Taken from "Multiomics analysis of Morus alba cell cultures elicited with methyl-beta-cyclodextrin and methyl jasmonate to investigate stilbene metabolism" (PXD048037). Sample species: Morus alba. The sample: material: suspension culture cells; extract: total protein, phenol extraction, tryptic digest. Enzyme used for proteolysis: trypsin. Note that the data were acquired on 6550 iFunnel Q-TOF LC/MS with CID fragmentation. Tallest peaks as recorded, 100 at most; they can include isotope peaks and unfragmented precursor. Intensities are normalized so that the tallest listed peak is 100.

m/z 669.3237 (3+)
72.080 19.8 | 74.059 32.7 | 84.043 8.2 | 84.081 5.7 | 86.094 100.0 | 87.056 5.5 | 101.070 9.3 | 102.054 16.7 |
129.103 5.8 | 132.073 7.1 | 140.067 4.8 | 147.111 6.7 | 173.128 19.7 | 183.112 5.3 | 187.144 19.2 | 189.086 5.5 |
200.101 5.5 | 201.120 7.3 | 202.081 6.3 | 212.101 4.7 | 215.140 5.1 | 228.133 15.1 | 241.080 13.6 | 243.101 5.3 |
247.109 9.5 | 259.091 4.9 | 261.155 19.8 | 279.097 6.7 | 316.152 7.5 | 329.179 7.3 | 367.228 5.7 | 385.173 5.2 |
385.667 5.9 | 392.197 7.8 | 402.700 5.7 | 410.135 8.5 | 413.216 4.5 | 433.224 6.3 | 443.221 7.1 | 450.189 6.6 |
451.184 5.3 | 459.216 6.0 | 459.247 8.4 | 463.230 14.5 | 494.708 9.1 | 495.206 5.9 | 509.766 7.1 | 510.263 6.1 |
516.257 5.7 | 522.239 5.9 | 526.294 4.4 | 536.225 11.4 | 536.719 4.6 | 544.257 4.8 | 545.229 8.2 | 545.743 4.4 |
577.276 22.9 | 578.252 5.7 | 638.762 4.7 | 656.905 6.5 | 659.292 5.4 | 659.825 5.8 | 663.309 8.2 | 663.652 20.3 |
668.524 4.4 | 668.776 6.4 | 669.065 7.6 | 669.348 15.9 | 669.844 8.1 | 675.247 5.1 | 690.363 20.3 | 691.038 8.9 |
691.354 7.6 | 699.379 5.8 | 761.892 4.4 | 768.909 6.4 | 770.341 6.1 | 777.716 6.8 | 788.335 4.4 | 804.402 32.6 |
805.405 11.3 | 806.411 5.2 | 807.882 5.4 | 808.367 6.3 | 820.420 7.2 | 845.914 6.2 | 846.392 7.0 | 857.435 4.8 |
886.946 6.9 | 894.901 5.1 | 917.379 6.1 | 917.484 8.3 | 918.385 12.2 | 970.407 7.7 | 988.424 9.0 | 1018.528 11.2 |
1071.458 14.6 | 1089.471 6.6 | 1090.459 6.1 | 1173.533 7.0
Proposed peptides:
1. LSGGQSEEEATLNLNAMNK: 99%
Calculated monoisotopic mass: 2004.9422 Da
Error: +3.5 ppm
Explained intensity: 61%
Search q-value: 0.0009
Neutral mass: 2004.949 Da
Order taken from the database: L1-S2, S6-E7
Peak assignments: 86.09 -> immonium L/I | 74.06 -> y1^2 | 804.40 -> y7 | 577.28 -> y5 | 663.65 -> precursor-NH3^3 | 690.36 -> y6 | 261.16 -> y2 | 173.13 -> a2 | 187.14 -> internal-TL-CO | 102.05 -> immonium E | 228.13 -> internal-LN | 1071.46 -> b11-H2O | 463.23 -> y4 | 241.08 -> internal-EE-H2O | 805.41 -> y7 iso1 | 1018.53 -> y9 | 101.07 -> immonium Q | 988.42 -> b10 | 459.25 -> y8^2 | 917.48 -> y8 | 663.31 -> precursor-H2O^3 | 84.04 -> immonium E-H2O | 392.20 -> y3 | 970.41 -> b10-H2O | 201.12 -> b2 | 329.18 -> internal-TLN | 509.77 -> y9^2 | 443.22 -> b5 | 846.39 -> y15^2 | 147.11 -> y1 | 1089.47 -> b11 | 202.08 -> internal-SGG | 770.34 -> b8-H2O | 917.38 -> b9 | 510.26 -> y9^2 iso1 | 129.10 -> y1-H2O | 84.08 -> immonium K-NH3 | 402.70 -> y7^2 | 87.06 -> immonium N | 659.29 -> b7 | 183.11 -> b2-H2O | 806.41 -> y7 iso2 | 215.14 -> internal-TL | 894.90 -> y17-NH3^2 | 259.09 -> internal-EE | 788.34 -> b8